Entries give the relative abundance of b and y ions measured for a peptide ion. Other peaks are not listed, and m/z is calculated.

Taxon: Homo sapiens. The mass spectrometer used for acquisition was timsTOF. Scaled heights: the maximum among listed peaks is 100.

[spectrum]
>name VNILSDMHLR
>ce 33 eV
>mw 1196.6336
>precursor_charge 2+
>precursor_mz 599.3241
# m/z (Th)	Abundance	ion
214.119	29	b2
288.203	58	y2
327.203	71	b3
425.262	37	y3
440.287	12	b4
527.319	31	b5
556.302	76	y4
671.329	58	y5
758.361	52	y6
871.445	100	y7
910.445	24	b8
984.530	92	y8
1098.572	12	y9

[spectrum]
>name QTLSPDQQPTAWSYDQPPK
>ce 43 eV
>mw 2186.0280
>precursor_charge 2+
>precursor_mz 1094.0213
# m/z (Th)	Abundance	ion
244.166	71	y2
341.218	53	y3
430.230	71	b4
469.277	94	y4
642.309	34	b6
747.367	62	y6
770.368	65	b7
834.399	100	y7
898.427	43	b8
1020.479	60	y8
1091.516	71	y9
1096.527	84	b10
1289.616	41	y11
1417.675	53	y12
1440.675	41	b13

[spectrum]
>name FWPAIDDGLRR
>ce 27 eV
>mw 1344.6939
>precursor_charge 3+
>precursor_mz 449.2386
# m/z (Th)	Abundance	ion
251.166	14	y4²⁺
308.680	30	y5²⁺
334.155	6	b2
366.193	13	y6²⁺
422.735	6	y7²⁺
458.254	41	y8²⁺
501.326	7	y4
506.780	100	y9²⁺
599.820	8	y10²⁺
616.353	8	y5
731.379	8	y6
844.464	6	y7
915.501	3	y8

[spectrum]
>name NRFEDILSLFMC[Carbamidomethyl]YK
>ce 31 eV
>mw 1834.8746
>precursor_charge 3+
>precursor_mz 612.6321
# m/z (Th)	Abundance	ion
310.176	31	y2
431.204	94	y6²⁺
470.207	78	y3
488.248	65	b8²⁺
547.262	38	b4
601.247	83	y4
662.289	92	b5
748.316	44	y5
775.373	83	b6
861.400	85	y6
861.423	28	y13²⁺
888.457	70	b7
948.432	100	y7
975.489	61	b8
1061.516	42	y8

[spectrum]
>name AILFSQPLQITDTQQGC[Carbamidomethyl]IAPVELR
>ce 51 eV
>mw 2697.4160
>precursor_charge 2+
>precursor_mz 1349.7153
# m/z (Th)	Abundance	ion
298.213	49	b3
417.246	56	y3
445.281	49	b4
613.367	100	y5
660.372	43	b6
684.404	31	y6
797.488	49	y7
870.508	58	b8
957.519	36	y8
998.567	31	b9
1111.651	66	b10
1142.599	53	y10
1587.780	79	y14

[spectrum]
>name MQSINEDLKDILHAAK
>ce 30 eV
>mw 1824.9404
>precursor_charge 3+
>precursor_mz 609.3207
# m/z (Th)	Abundance	ion
218.150	38	y2
260.106	33	b2
289.187	28	y3
426.246	56	y4
504.814	55	y9²⁺
539.330	62	y5
626.848	49	y11²⁺
652.414	29	y6
683.870	78	y12²⁺
740.412	47	y13²⁺
767.441	44	y7
769.388	52	b13²⁺
783.928	100	y14²⁺
818.335	24	b7
840.425	54	b15²⁺
847.957	33	y15²⁺
895.536	30	y8
1008.620	24	y9
1123.647	16	y10
1174.541	22	b10
1252.690	26	y11
1366.733	26	y12

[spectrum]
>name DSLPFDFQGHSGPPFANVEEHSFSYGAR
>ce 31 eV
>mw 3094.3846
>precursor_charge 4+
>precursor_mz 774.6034
# m/z (Th)	Abundance	ion
316.150	73	b3
553.273	38	y5
644.783	41	b12²⁺
733.837	100	y13²⁺
787.373	44	y7
904.424	74	y16²⁺
907.910	42	b17²⁺
924.432	42	y8
976.450	55	y18²⁺
1007.447	79	b9
1053.475	54	y9

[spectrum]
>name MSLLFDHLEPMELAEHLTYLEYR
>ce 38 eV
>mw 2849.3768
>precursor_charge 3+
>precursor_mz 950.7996
# m/z (Th)	Abundance	ion
332.164	29	b3
338.182	22	y2
547.785	53	y8²⁺
580.309	64	y4
592.316	46	b5
647.825	73	y10²⁺
707.343	44	b6
743.372	31	y5
768.888	41	y12²⁺
814.397	100	b14²⁺
844.402	27	b7
844.420	22	y6
882.935	71	y14²⁺
947.447	74	b16²⁺
947.456	59	y15²⁺
957.486	42	b8
957.504	45	y7
1003.989	68	b17²⁺
1072.528	67	y17²⁺
1086.529	20	b9
1094.563	71	y8
1130.041	65	y18²⁺
1192.587	63	b20²⁺
1203.575	76	y19²⁺
1223.605	28	y9
1257.108	62	b21²⁺
1294.643	45	y10

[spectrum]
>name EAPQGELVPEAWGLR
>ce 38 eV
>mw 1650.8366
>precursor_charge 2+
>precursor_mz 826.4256
# m/z (Th)	Abundance	ion
288.203	41	y2
298.140	44	b3
345.224	44	y3
426.198	35	b4
483.220	29	b5
531.304	12	y4
602.341	34	y5
612.262	46	b6
725.346	36	b7
731.383	23	y6
824.415	26	b8
828.436	100	y7
921.468	49	b9
927.505	72	y8
1040.589	20	y9
1121.547	30	b11
1169.631	10	y10
1226.653	30	y11
1307.627	16	b12
1354.711	20	y12
1451.764	23	y13